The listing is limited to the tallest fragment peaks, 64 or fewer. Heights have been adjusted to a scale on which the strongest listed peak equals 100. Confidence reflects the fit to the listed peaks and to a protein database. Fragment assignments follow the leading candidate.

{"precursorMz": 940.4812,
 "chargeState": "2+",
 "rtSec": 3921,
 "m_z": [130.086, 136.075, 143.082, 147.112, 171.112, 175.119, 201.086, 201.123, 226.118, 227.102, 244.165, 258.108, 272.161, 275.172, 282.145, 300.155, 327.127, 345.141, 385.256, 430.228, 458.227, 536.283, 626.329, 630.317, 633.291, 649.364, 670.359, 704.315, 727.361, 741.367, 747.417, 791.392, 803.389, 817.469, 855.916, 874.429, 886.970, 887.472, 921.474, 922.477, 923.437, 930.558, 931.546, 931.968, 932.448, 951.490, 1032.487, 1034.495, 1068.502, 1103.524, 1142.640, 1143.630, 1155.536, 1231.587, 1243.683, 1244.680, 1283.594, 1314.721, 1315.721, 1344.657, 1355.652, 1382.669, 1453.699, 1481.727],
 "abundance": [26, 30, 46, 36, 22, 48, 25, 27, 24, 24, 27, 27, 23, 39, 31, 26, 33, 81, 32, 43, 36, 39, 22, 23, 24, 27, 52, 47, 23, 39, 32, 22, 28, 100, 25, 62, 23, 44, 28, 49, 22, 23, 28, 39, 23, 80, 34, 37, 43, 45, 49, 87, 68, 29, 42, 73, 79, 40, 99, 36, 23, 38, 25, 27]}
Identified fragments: 147.112: y1 +K | 275.172: y3 +GA | 1032.487: y10 | 1103.524: y11 +A | 1231.587: y12 +Q | 1344.657: y13 +I | 1481.727: y14 +H | 741.367: y14++ | 300.155: b2 +[Carbamidomethyl]-EI | 536.283: b4 +VH | 649.364: b5 +I | 803.389: b14++ | 130.086: y1-NH3 | 201.123: y2-NH3 | 670.359: y7-NH3 | 282.145: b2-H2O | 887.472: b8-H2O | 272.161: a2 | 931.968: p-NH3++
Proposed sequence: [Carbamidomethyl]-EIVHIQAGQC[Carbamidomethyl]GNQIGAK (30%) / [Carbamidomethyl]-EIVHLQAGQC[Carbamidomethyl]GNQIGAK (30%) / E[Carbamidomethyl]IVHIQAGQC[Carbamidomethyl]GNQIGAK (10%) / another sequence or form (30%)
Neutral mass: 1878.948 Da

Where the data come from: The sample under study is from Mus musculus. Conditions of this sample: genotype: wild type. Cleaved with trypsin. Fragmentation was carried out by HCD, with Q Exactive Plus as the instrument.